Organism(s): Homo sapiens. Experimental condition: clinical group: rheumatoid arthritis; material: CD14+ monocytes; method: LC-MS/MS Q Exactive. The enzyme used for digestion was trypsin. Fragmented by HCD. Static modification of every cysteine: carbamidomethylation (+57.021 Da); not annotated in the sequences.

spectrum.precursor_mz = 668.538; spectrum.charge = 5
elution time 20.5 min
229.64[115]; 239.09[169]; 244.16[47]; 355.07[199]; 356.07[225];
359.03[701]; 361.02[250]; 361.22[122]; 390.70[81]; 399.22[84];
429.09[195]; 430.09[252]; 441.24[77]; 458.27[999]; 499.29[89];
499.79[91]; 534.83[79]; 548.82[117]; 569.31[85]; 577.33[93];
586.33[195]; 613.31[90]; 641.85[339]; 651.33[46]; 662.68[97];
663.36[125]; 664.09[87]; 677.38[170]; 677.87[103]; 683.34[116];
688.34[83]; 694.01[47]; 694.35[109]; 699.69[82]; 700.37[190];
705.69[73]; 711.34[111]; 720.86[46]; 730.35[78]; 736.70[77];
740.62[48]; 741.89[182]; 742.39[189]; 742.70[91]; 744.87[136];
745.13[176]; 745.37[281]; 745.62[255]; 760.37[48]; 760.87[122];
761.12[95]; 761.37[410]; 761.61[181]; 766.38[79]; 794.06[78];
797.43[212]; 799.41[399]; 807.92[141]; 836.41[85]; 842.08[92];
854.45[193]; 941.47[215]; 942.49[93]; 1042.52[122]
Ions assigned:
- y3, 361.22
- y4, 458.27
- y4^2, 229.64
- y5, 586.33
- y6, 700.37
- y7, 797.43
- y7^2, 399.22
- y8, 854.45
- y9, 941.47
- y10, 1042.52
- b10^2, 499.29
- b11^2, 548.82
- b12^2, 577.33
- b13^2, 641.85
- b14^2, 677.38
- b15^2, 741.89
- b16^2, 799.41
- b20^3, 699.69
- y4-NH3, 441.24
- y5-NH3, 569.31
- y6-NH3, 683.34
- y7-NH3^2, 390.70
- b10^2 iso1, 499.79
Suggested sequence: GPPRPRPAPAVGEAEDKENQQATSGPNQPSVR as its M+1 isotope 85%
PTMs: none
Formula: C139H225N47O49
Bonds covered: 16 of 31